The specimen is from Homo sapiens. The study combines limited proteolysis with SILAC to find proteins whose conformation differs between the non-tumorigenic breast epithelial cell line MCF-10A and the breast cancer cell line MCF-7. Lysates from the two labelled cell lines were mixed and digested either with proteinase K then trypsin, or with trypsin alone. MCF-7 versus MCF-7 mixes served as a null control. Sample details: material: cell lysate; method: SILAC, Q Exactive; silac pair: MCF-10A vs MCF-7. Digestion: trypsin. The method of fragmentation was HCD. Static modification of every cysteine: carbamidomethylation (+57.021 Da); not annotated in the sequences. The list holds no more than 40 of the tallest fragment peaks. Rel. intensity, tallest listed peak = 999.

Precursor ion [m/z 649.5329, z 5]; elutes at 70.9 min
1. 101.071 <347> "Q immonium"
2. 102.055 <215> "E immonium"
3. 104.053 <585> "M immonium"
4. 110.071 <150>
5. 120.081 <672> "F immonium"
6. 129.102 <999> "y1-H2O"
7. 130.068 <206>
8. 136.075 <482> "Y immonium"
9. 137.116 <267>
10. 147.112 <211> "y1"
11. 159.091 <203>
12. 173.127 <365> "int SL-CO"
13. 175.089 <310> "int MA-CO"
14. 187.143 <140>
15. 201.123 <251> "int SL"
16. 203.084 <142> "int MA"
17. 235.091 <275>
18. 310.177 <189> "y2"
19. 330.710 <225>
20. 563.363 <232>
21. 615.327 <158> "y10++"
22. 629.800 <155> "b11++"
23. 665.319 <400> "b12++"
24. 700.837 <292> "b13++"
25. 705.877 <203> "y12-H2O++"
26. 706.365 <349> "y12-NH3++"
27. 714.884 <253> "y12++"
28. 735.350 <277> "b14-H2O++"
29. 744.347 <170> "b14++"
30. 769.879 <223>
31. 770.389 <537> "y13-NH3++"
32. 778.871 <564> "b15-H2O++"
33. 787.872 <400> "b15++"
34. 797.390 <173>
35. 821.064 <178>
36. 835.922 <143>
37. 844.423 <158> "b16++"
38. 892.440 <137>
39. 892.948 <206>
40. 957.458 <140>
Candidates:
#1 KDSETGENIRQAASSLQQASLKLFEMAYK, 0.90
Molecular formula: C139H227N39O48S
Monoisotopic mass: 3242.6241 Da
Mass error: +1.2 ppm
Matched intensity: 75%
Bond coverage: 10 of 28
Neutral mass: 3242.628 Da